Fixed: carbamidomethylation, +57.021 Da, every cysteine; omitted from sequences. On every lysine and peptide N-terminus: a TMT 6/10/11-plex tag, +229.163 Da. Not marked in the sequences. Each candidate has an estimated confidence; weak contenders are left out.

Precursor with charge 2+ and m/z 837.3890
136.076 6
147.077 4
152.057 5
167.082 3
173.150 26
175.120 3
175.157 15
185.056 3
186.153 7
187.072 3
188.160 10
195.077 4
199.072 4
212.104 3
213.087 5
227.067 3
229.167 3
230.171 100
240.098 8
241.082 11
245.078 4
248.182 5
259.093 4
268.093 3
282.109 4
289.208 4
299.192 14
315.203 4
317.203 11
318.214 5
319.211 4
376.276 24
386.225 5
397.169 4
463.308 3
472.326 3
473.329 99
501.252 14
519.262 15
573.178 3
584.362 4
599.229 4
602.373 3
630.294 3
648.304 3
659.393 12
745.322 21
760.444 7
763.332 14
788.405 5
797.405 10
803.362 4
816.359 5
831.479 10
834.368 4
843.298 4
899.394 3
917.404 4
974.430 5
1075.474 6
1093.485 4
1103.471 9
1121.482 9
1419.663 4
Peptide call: S(ph)SDEDATGEPK
Certainty: 70%
Next best: SS(ph)DEDATGEPK (prob. 30%)
Protein: DNA-directed RNA polymerase III subunit RPC3 (Polr3c, Q9D483)
Organism: Mus musculus
Measured neutral mass: 1672.763 Da
Assignments (best match):
230.171,whole tag
376.276,y1
386.225,b2-H3PO4
397.169,b1
473.329,y2
501.252,b3-H3PO4
584.362,y3-H2O
599.229,b3
602.373,y3
630.294,b4-H3PO4
659.393,y4
745.322,b5-H3PO4
760.444,y5
788.405,parent-H3PO4++
816.359,b6-H3PO4
831.479,y6
843.298,b5
917.404,b7-H3PO4
974.430,b8-H3PO4
1103.471,b9-H3PO4

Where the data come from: Organism: Mus musculus. Recorded for this sample: strain: C57BL/6J; material: pancreatic islets.